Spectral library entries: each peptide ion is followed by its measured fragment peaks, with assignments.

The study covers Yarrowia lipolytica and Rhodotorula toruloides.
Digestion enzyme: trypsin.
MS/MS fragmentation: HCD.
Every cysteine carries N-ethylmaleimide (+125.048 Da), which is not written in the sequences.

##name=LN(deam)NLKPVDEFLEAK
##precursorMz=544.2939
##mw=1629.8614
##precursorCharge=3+
mass/charge,height,ion
110.070,71,
120.080,239,imm. F
129.101,382,y1-H2O
159.091,94,
183.112,150,
200.138,117,y2-H2O
201.122,271,a2
218.149,217,y2
229.117,236,b2
230.076,148,internal N(deam)N
242.185,73,internal LK
285.086,72,
302.112,69,
329.180,82,y3-H2O
343.160,171,b3
347.192,85,y3
431.235,187,
460.276,166,y4
524.269,148,y9++
535.766,77,
588.318,264,y10++
607.345,185,y5
634.315,71,
634.650,101,
644.858,70,y11++
649.333,90,
649.667,119,
657.405,82,
693.367,80,y12-NH3++
701.882,698,y12++
736.389,153,y6
750.393,79,y13-H2O++
750.884,78,y13-NH3++
759.395,999,y13++
786.446,124,
825.335,65,
851.415,192,y7
901.466,134,
1024.534,92,b9
1047.533,982,y9
Assignment confidence: very high, 99%